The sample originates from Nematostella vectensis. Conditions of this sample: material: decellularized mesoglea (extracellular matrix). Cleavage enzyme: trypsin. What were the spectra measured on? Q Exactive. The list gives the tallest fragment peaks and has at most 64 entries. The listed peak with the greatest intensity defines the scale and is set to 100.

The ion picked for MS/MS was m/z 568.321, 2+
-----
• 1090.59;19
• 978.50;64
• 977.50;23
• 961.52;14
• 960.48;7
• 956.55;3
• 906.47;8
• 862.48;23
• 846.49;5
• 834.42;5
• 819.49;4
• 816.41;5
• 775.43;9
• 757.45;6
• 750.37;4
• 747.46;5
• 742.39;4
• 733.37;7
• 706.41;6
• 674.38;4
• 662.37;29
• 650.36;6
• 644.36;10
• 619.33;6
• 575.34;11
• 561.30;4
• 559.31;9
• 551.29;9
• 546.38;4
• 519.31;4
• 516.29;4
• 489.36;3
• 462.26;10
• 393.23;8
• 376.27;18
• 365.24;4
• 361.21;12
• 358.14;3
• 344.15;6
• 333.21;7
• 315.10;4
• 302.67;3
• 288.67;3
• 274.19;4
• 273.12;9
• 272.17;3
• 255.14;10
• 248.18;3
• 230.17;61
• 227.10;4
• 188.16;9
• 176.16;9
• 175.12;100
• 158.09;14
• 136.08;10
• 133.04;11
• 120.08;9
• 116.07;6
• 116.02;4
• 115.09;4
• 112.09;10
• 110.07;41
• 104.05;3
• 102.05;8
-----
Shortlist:
- (tmt)-MTLSIADR, 99%
Mods: a TMT 6/10/11-plex tag on the N-terminus; Formula: C45[13C]4H87N12[15N]O15S; Theoretical neutral mass: 1134.6270 Da; Observed mass: 1134.627 Da; Residues whose order the peaks leave open: I5-A6
Fragment matches: 175.12 is y1, 561.30 is y5, 674.38 is y6, 775.43 is y7, 361.21 is b1, 462.26 is b2, 575.34 is b3, 662.37 is b4, 846.49 is b6, 961.52 is b7, 158.09 is y1-NH3, 273.12 is y2-NH3, 344.15 is y3-NH3, 644.36 is b4-H2O, 757.45 is b5-H2O, 333.21 is a1, 559.31 is precursor-H2O++, 104.05 is M immonium, 112.09 is R-NH3 immonium, 230.17 is intact tag